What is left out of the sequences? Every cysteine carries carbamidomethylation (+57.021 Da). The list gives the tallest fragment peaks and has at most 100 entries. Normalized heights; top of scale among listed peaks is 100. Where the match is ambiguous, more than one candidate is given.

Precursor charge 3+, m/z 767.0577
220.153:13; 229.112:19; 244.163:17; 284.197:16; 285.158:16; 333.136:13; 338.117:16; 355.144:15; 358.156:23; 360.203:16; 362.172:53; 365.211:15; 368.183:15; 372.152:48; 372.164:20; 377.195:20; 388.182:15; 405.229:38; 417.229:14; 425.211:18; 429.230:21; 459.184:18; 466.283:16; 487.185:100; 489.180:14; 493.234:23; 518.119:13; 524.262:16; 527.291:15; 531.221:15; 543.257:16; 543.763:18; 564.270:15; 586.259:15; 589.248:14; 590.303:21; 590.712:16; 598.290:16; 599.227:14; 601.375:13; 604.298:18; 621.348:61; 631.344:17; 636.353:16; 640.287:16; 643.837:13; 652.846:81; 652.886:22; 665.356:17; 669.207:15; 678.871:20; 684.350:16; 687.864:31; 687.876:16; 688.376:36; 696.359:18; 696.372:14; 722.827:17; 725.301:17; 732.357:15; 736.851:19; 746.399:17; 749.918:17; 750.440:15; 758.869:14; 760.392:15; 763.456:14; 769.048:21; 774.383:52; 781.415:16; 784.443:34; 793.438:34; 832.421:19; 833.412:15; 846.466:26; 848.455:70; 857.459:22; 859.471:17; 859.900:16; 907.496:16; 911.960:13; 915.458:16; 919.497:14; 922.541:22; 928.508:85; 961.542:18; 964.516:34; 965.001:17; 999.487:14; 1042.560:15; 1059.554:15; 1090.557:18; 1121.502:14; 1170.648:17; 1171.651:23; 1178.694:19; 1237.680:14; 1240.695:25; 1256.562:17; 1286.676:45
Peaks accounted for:
  466.283 y3 +YKR
  696.372 y5 +ET
  405.229 y6^2+ +L
  922.541 y7 +L
  1237.680 y10 +SDI
  687.876 y11^2+ +H
  857.459 y14^2+ +EPI
  964.516 y16^2+ +DV
  372.164 b3 +(pyro)-QLM(ox)
  487.185 b4 +D
  586.259 b5 +V
  678.871 y11-H2O^2+
  784.443 y13-NH3^2+
  848.455 y14-H2O^2+
  736.851 b13-H2O^2+
Rank 1: (pyro)-QLM(ox)DVEPIHSDILLETYKR (confidence 99%)
PTMs: cyclisation to pyroglutamate on the N-terminus and oxidation on M3
Formula: C102H163N25O33S
Theoretical neutral mass: 2298.1566 Da
Precursor mass error: -2.3 ppm
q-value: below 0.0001

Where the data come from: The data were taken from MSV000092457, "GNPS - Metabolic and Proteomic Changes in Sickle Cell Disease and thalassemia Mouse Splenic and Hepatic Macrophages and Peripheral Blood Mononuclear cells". Taxonomy: Mus musculus. The sample: material: spleen macrophages; health: beta-thalassemia; genotype: Hbbth3/+ (heterozygous beta1/beta2 globin deletion). The enzyme used for digestion was trypsin. Instrument: timsTOF Pro 2.